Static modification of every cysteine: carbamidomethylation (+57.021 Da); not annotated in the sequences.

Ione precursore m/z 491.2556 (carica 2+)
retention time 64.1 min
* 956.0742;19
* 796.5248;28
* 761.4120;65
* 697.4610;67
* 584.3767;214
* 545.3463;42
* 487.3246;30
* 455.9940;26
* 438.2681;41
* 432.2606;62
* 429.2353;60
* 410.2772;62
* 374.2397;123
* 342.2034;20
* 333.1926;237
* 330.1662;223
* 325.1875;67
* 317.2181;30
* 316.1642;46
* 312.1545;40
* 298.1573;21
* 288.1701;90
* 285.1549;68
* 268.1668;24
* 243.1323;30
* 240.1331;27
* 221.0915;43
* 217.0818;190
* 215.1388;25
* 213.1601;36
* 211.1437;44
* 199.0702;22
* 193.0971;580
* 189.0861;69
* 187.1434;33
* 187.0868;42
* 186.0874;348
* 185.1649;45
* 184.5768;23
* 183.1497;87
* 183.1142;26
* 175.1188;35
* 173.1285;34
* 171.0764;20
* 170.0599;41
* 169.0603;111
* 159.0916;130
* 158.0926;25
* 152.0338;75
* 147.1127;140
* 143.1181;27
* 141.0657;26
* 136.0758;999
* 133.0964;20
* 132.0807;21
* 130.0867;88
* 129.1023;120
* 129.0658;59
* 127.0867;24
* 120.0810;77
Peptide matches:
  GYSELVWK (0.98)
PTMs: none; Molecular formula: C47H68N10O13; Calculated mass: 980.4967 Da; Mass error: -0.1 ppm; Explained intensity: 61%; Organism: Proteus mirabilis; Observed mass: 980.497 Da; Stretches of unproven order: G1-Y2, S3-E4
Peak labels: y(1)-H2O 129.1023, y(1)-NH3 130.0867, imm. Y 136.0758, y(1) 147.1127, imm. W 159.0916, int LV-CO 185.1649, int SE-CO 189.0861, a(2) 193.0971, int SE-H2O 199.0702, int LV 213.1601, int EL-CO 215.1388, int SE 217.0818, b(2) 221.0915, int EL 243.1323, int SEL-H2O 312.1545, y(2)-NH3 316.1642, int SEL 330.1662, y(2) 333.1926, int ELV 342.2034, int SELV 429.2353, y(3) 432.2606, y(4) 545.3463, y(6) 761.4120
Likely also present: GQVLPIGGLK [z=2] - b(2) 186.0874, b(3) 285.1549, y(3) 317.2181, y(4) 374.2397, y(5) 487.3246, y(6) 584.3767, y(7) 697.4610, y(8) 796.5248

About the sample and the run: Organisms in this study: Candida albicans and Proteus mirabilis HI4320. Sample conditions: strain: HI4320; medium: KBM cell culture medium; treatment: none (unconditioned medium); time: 5 h. The protease here was trypsin. Measured on Q Exactive HF.